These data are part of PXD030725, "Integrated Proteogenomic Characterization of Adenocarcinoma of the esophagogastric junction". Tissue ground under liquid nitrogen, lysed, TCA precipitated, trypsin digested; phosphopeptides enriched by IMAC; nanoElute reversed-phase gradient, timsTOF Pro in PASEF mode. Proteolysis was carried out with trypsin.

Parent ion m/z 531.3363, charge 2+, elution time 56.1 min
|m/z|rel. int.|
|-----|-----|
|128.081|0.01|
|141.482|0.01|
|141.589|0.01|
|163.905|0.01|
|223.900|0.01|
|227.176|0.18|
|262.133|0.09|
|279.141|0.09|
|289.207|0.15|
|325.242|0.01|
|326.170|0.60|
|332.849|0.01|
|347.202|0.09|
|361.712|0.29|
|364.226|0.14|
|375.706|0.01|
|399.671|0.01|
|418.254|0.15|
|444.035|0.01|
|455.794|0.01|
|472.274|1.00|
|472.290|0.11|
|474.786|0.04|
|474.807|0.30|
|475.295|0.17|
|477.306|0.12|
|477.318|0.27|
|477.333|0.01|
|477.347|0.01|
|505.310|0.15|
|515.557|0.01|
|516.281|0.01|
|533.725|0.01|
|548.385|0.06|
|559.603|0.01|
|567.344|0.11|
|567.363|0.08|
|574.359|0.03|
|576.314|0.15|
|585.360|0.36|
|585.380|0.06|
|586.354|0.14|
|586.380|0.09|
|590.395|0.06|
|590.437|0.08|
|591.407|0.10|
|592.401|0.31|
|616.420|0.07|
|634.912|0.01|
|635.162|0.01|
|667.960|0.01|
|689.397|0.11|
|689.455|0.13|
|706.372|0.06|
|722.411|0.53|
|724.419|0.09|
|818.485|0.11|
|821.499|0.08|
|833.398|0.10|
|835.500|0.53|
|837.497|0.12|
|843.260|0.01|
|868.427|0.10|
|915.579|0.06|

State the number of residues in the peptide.
Residues: 9.

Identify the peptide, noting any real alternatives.
LLIHLPLDK (very high)

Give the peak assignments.
472.27 is y4; 326.17 is PLD internal; 722.41 is y6; 835.50 is y7; 585.36 is y5; 474.81 is y8 2+; 361.71 is y6 2+; 477.32 is b4; 227.18 is b2; 418.25 is y7 2+; 567.34 is y5-H2O; 818.49 is y7-NH3; 915.58 is b8; 590.40 is b5

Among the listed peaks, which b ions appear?
b2, b4, b5 and b8.